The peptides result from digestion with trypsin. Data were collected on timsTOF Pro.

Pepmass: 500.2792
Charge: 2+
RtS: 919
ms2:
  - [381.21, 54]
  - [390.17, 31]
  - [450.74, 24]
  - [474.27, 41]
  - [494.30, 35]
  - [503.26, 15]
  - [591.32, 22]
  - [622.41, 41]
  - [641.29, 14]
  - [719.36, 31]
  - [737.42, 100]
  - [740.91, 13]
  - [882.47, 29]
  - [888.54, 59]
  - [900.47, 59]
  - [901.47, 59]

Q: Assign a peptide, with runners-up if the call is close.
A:
* VYDKIYAK - very high, 99%

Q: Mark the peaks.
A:
737.42,y6
900.47,y7
901.47,y7 iso1
381.21,y3
494.30,y4
882.47,y7-H2O
450.74,y7++

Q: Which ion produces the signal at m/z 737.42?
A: It is y6 at m/z 737.42: the last 6 residues (DKIYAK), charge 1+.

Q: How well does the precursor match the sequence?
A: Calculation gives m/z 500.2791, hence an error of +0.2 ppm.